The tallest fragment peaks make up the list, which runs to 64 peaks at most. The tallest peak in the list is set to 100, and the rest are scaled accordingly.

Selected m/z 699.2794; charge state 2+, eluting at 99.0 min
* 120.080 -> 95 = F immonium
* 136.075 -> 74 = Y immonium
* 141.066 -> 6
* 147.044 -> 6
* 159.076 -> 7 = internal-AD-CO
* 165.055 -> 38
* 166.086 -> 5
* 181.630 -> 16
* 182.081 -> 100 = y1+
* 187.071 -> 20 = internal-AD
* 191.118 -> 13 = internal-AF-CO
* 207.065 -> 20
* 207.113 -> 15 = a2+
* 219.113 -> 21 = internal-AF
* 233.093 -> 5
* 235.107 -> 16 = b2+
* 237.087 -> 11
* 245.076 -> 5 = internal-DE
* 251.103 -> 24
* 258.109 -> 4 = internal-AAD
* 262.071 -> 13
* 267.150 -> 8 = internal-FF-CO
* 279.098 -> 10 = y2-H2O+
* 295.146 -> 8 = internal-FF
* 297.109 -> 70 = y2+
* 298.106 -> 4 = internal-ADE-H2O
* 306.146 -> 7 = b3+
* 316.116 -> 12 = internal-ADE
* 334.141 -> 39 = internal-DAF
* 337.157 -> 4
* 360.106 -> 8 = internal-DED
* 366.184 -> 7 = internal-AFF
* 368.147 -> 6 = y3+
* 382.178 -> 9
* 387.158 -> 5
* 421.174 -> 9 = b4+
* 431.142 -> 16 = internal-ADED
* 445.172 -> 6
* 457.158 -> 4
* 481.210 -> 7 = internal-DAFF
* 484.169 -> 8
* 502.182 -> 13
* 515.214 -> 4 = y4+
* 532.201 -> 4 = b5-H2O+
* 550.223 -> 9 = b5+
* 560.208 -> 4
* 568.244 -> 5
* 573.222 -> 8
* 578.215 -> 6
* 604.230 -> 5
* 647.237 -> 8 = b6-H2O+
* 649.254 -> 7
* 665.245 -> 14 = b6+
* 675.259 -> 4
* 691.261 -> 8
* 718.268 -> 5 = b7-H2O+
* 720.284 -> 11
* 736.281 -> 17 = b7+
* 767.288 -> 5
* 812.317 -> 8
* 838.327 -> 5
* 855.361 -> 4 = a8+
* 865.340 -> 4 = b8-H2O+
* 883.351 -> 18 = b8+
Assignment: YAADEDAFFADY [99%]
PTMs: none
Monoisotopic mass: 1396.5459 Da
Share of listed intensity explained: 71%
Bond coverage: 10 of 11
Cleavage: one end was not made by the enzyme
Order not fixed by the main ion series: Y1-A2

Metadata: The material is from Arabidopsis thaliana. Conditions of this sample: genotype: DCS1 overexpression (YFP tag); treatment: immunoprecipitation bait DCS1 (YFP tag). Protease used: trypsin. Run on Orbitrap Fusion, fragmented with HCD.